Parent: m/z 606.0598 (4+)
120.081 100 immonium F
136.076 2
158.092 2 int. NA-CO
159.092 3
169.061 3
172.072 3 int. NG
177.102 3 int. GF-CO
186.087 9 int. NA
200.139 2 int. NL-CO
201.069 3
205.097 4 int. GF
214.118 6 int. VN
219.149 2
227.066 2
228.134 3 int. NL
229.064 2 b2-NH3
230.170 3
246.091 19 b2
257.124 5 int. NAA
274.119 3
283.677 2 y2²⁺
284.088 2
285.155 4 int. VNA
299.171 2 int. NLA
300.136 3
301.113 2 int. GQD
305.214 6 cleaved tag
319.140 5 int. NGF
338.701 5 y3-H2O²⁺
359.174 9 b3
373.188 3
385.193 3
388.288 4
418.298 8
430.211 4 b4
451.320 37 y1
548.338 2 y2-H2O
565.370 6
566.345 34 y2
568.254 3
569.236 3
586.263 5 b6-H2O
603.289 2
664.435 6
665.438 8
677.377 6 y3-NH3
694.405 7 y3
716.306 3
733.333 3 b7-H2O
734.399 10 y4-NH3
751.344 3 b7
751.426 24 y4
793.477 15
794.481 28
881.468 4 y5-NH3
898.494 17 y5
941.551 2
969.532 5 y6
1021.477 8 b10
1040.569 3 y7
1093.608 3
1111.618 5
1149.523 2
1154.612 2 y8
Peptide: MNLASSFVNGFVNAAFGQDK(+304.21)
Certainty: 99%
Mods: a TMTpro tag on K20 | Theoretical neutral mass: 2420.2119 Da | Backbone bonds with an ion: 13 of 19 | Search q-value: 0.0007

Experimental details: Derived from Rattus norvegicus. Recorded for this sample: material: hippocampus; time: young adult (8 weeks old at start); tmt mix: ethanol gavage and water gavage rats; fraction: 17. Peptides were produced with trypsin as the protease. Instrument | Q Exactive HF.